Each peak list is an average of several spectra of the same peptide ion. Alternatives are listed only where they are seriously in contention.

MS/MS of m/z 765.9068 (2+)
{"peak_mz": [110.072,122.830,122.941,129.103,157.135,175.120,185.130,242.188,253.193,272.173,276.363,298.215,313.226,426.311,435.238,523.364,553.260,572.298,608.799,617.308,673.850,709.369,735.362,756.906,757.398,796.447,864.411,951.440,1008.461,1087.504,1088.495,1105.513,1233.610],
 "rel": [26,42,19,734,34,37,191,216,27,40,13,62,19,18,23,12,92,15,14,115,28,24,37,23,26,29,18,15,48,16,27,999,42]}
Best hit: LALKPGSEYHYPR
ID confidence: 99%
Backbone bonds with an ion: 12 of 12
Taxon: Escherichia coli
Residues whose order the peaks leave open: none
Ion assignments:
110.07 → Imm-H
157.14 → a2+
175.12 → y1+
185.13 → b2+
242.19 → internal LK
272.17 → y2+
298.22 → b3+
313.23 → internal ALK
426.31 → b4+
435.24 → y3+
523.36 → b5+
553.26 → y9++
572.30 → y4+
608.80 → y10-NH3++
617.31 → y10++
673.85 → y11++
709.37 → y12++
735.36 → y5+
756.91 → p-H2O++
757.40 → p-NH3++
864.41 → y6+
951.44 → y7+
1008.46 → y8+
1087.50 → y9-H2O+
1088.50 → y9-NH3+
1105.51 → y9+
1233.61 → y10+

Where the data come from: Organism of origin: Escherichia coli. Peptide fragmentation: HCD.